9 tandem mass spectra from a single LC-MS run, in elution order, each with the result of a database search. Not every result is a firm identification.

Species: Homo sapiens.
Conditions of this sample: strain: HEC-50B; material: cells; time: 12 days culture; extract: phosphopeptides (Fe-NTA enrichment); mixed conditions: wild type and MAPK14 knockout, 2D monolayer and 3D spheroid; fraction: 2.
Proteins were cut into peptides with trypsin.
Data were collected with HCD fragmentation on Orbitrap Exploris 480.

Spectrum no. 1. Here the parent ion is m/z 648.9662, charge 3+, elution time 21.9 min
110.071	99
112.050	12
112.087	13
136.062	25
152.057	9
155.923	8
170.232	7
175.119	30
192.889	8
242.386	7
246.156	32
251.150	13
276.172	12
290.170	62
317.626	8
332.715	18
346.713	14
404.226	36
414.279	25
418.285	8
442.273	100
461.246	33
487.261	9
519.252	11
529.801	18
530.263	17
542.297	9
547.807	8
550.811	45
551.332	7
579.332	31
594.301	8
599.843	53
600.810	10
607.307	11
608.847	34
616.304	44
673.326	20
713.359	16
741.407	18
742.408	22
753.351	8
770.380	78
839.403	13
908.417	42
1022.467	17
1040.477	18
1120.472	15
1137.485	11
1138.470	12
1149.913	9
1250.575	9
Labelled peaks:
y1	175.12
y2	246.16
y5	519.25
y6	616.30
y7	673.33
y8	770.38
b1	442.27
b2	579.33
b2++	290.17
b3++	346.71
b4++	404.23
b5++	461.25
y8-NH3	753.35
y9-H3PO4	839.40
y11-H3PO4	1040.48
a1	414.28
a2	551.33
internal HL	251.15
imm. H	110.07
imm. R-NH3	112.09
Proposed sequence: [+304.2071]-HHLDNSS[+79.9663]PGPGSEAR
Posterior probability: 0.95
Bond coverage: 11 of 14; Peptide ends: one end was not made by the enzyme; Stretches of unproven order: S6-S7, G11-E13

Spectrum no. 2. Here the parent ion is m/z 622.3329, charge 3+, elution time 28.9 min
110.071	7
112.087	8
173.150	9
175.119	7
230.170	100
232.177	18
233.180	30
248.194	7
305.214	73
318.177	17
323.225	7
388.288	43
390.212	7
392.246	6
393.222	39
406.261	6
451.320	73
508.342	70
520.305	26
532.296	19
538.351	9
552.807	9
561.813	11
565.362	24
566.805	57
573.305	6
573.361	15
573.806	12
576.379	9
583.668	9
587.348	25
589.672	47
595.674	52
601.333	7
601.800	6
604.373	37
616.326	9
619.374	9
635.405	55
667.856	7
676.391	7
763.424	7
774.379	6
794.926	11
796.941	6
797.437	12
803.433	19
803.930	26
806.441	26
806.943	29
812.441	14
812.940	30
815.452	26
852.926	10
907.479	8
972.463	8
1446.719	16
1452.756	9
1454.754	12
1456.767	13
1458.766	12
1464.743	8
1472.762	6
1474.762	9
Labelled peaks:
y1	451.32
y2	538.35
y3	635.41
b1	406.26
b2	520.31
b3	619.37
b4	676.39
b5	763.42
b7	907.48
b8++	532.30
b9-H3PO4++	566.81
precursor-H3PO4+++	589.67
precursor-H2O+++	616.33
imm. R-NH3	112.09
tag ion	305.21
Proposed sequence: [+304.2071]-TNVGSSGRS[+79.9663]PSK[+304.2071]
Posterior probability: 0.99
Bond coverage: 10 of 11; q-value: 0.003; Peptide ends: one end was not made by the enzyme; Stretches of unproven order: S6-G7

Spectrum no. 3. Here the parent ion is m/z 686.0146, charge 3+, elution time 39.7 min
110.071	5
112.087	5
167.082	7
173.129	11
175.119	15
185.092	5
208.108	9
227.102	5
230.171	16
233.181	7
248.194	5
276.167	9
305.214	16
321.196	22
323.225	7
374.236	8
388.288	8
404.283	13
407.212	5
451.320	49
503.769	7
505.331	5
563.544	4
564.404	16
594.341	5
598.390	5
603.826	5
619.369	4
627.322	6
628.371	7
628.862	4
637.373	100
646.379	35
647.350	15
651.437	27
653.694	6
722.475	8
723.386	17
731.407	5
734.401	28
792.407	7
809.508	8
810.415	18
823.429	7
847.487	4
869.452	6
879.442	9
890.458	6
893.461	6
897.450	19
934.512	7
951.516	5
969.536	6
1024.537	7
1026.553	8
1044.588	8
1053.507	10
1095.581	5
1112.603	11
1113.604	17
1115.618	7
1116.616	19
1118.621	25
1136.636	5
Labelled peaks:
y1	175.12
y6++	321.20
b1	404.28
b2	505.33
b3	619.37
b4	734.40
b5	847.49
b6	934.51
imm. R-NH3	112.09
tag ion	305.21
Proposed sequence: [+304.2071]-VTNDISPESS[+79.9663]PGVGRR at M+1
Posterior probability: 0.65
Lower-ranked matches: [+304.2071]-VTNDISPES[+79.9663]SPGVGRR at M+1, probability 0.15; something unlisted, probability 0.20

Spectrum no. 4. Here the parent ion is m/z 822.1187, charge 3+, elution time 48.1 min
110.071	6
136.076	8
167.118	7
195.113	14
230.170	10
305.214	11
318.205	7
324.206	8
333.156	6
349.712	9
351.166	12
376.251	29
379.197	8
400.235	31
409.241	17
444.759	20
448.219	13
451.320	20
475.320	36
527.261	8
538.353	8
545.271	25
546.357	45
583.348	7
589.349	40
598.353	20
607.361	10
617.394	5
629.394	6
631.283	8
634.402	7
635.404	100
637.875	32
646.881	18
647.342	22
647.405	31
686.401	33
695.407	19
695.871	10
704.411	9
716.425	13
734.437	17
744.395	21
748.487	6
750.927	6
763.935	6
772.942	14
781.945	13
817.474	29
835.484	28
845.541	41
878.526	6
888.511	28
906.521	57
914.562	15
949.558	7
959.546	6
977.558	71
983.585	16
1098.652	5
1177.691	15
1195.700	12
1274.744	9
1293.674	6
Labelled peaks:
y1	451.32
y2	538.35
y3	635.40
y3++	318.21
y4	748.49
y5	845.54
y9	1293.67
y9++	647.34
y10++	695.87
y11++	744.40
b1	376.25
b2	475.32
b3	546.36
b4	647.41
b5	734.44
b6	835.48
b7	906.52
b8	977.56
y3-H2O	617.39
y6-H3PO4	914.56
y8-H3PO4	1098.65
y9-H3PO4	1195.70
y9-H3PO4++	598.35
y10-H3PO4++	646.88
y11-H3PO4++	695.41
b4-H2O	629.39
b5-H2O	716.43
b6-H2O	817.47
b7-H2O	888.51
b8-H2O	959.55
a7	878.53
a8	949.56
internal PP-CO	167.12
internal PP	195.11
internal PPPS	379.20
tag ion	305.21
Proposed sequence: [+304.2071]-AVATSTAAPPPPSS[+79.9663]PLPSK[+304.2071]
Posterior probability: 0.95
Bond coverage: 15 of 18; Peptide ends: one end was not made by the enzyme; Stretches of unproven order: P11-S14

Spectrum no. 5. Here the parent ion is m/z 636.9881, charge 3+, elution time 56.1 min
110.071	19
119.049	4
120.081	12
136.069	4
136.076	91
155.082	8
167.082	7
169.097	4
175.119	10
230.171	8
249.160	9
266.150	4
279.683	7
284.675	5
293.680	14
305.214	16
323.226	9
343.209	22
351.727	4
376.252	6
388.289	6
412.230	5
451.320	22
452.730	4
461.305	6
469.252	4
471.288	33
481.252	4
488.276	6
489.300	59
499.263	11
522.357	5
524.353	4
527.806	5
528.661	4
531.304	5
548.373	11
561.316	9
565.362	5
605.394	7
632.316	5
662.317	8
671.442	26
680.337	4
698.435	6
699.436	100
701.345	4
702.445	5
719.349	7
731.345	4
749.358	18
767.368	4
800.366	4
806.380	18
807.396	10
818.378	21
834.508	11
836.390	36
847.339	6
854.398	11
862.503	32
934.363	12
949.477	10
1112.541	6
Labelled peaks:
y1	175.12
y3	343.21
y7	847.34
y8	934.36
b2	489.30
b4	699.44
b5	862.50
y4-H3PO4	412.23
y5-H3PO4	499.26
y7-H3PO4	749.36
y8-H3PO4	836.39
y9-H3PO4	949.48
y10-H3PO4	1112.54
b2-H2O	471.29
a2	461.31
a4	671.44
a5	834.51
internal PA	169.10
imm. Y	136.08
tag ion	305.21
Proposed sequence: [+304.2071]-PSPIYISSYSS[+79.9663]PAR
Posterior probability: 0.90
Bond coverage: 7 of 13; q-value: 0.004; Stretches of unproven order: P1-S2, P3-I4, S8-S11, P12-A13

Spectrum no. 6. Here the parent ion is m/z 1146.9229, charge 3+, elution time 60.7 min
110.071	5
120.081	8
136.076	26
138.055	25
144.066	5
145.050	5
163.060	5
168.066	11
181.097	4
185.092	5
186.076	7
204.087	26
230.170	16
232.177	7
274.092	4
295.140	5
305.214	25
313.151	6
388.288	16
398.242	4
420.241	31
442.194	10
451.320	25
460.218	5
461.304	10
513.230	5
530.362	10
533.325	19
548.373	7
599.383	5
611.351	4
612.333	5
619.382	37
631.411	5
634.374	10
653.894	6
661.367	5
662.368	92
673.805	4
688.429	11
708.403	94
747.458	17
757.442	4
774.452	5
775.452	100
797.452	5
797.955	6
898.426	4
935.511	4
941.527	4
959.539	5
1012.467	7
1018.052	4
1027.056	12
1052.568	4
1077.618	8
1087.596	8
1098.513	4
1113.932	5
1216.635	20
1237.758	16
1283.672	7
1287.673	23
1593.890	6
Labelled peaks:
y1	451.32
y2	611.35
y3	708.40
y5	1237.76
y5++	619.38
b1	420.24
b2	533.33
b3	662.37
b4	775.45
b6	959.54
b7	1087.60
b8	1216.64
b9	1287.67
y6-H3PO4++	653.89
y9-H3PO4	1593.89
y9-H3PO4++	797.45
y13-H3PO4++	1027.06
b4-H2O	757.44
b6-H2O	941.53
a3	634.37
a4	747.46
precursor-H3PO4+++	1113.93
internal PS	185.09
internal PSQ-H2O	295.14
internal PSQ	313.15
internal PSQE	442.19
internal PSFQ	460.22
internal PSQEA	513.23
internal PK[+304.2071]	530.36
imm. F	120.08
tag ion	305.21
y9-H3PO4++ iso1	797.96
Proposed sequence: [+304.2071]-DLELPSQEAPSFQGTES[+79.9663]PK[+304.2071]PC[+57.0215]K[+304.2071] at M+1
Posterior probability: 0.98
Bond coverage: 12 of 21; Stretches of unproven order: P5-S6, P10-S17, P18-K19

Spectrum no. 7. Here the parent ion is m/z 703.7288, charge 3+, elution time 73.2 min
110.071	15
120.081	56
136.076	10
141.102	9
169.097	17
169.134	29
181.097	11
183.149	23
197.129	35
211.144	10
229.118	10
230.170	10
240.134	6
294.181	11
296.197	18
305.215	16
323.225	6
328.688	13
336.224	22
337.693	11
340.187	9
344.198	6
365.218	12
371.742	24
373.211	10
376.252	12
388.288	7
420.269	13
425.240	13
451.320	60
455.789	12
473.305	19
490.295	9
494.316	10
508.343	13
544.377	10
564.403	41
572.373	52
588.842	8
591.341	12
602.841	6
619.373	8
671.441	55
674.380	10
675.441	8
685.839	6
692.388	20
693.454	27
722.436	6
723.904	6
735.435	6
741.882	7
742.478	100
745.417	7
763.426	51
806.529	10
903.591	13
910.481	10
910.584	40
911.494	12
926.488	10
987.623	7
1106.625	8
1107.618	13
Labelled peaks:
y1	451.32
y2	564.40
y3	693.45
y4	806.53
y5	903.59
b1	376.25
b2	490.30
b3	591.34
b4	692.39
b5	763.43
y3-H2O	675.44
b4-H2O	674.38
b5-H2O	745.42
b8-H3PO4	1106.63
a5	735.44
internal PLE	340.19
imm. F	120.08
tag ion	305.22
Proposed sequence: [+304.2071]-ANTTAFLT[+79.9663]PLEIK[+304.2071] at M+2
Posterior probability: 0.99
Bond coverage: 10 of 12; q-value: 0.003; Stretches of unproven order: F6-T8

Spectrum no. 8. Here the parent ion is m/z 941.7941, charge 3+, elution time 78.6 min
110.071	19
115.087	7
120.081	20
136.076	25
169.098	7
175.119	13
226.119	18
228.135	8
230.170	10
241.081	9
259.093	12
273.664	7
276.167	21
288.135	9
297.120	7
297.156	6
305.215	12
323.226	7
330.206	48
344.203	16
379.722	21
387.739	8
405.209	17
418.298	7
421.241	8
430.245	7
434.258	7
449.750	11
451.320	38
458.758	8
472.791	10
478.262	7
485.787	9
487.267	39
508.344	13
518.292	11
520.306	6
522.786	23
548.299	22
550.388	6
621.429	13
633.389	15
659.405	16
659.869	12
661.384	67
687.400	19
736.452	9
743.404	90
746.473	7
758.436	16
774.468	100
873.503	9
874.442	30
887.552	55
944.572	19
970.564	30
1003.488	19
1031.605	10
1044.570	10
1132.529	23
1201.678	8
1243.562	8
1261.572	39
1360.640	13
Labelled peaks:
y1	175.12
y2	276.17
y3	405.21
y4	518.29
y6	743.40
y7	874.44
y8	1003.49
y9	1132.53
y10	1261.57
y11	1360.64
b1	434.26
b2	548.30
b3	661.38
b4	774.47
b5	887.55
b6	944.57
b7	1031.61
y10-H2O	1243.56
b9-H3PO4	1201.68
a2	520.31
a3	633.39
a4	746.47
internal PQ	226.12
internal NL	228.14
internal EE-H2O	241.08
internal EE	259.09
imm. Y	136.08
tag ion	305.22
Proposed sequence: [+304.2071]-ENLLIGSTS[+79.9663]YVEEEMPQIETR at M+1
Posterior probability: 0.45
Lower-ranked matches: [+304.2071]-ENLLIGST[+79.9663]SYVEEEMPQIETR at M+1, probability 0.40; [+304.2071]-ENLLIGSTSY[+79.9663]VEEEMPQIETR at M+1, probability 0.10; [+304.2071]-ENLLIGS[+79.9663]TSYVEEEMPQIETR at M+1, probability 0.05

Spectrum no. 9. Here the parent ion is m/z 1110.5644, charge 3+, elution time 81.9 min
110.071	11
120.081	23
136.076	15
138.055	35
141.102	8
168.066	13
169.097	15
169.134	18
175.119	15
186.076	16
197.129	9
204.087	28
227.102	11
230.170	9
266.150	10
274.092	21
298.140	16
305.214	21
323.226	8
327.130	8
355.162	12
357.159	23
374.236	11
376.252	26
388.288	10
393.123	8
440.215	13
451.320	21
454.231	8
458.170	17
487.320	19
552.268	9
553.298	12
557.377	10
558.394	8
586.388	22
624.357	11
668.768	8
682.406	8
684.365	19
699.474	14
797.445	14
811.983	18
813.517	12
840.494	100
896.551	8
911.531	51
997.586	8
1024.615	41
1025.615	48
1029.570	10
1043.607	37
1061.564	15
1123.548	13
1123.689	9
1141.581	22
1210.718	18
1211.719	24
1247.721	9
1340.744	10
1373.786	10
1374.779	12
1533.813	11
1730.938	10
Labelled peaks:
y1	175.12
y5	557.38
y8	840.49
y9	911.53
y10	1024.62
y11	1123.69
y12	1210.72
y13	1373.79
y14	1533.81
b3	684.37
b4	797.45
b7	1141.58
b2-H3PO4	487.32
b3-H3PO4	586.39
b4-H3PO4	699.47
b5-H3PO4	813.52
b7-H3PO4	1043.61
b10-H3PO4	1340.74
internal PA-CO	141.10
internal PA	169.10
internal PV-CO	169.13
internal PV	197.13
internal EP	227.10
internal EPA	298.14
internal APGE	355.16
internal C[+57.0215]PV	357.16
internal PGEAV	454.23
internal PAEC[+57.0215]	458.17
internal PGEAVV	553.30
imm. Y	136.08
tag ion	305.21
y10 iso1	1025.62
y12 iso1	1211.72
y13 iso1	1374.78
Proposed sequence: [+304.2071]-S[+79.9663]LVLNTEPAEC[+57.0215]PVC[+57.0215]YSVLAPGEAVVLR at M+2
Posterior probability: 0.99
Bond coverage: 12 of 26; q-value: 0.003; Stretches of unproven order: S1-V3, N5-E7, P8-V13, P20-E22, A23-L26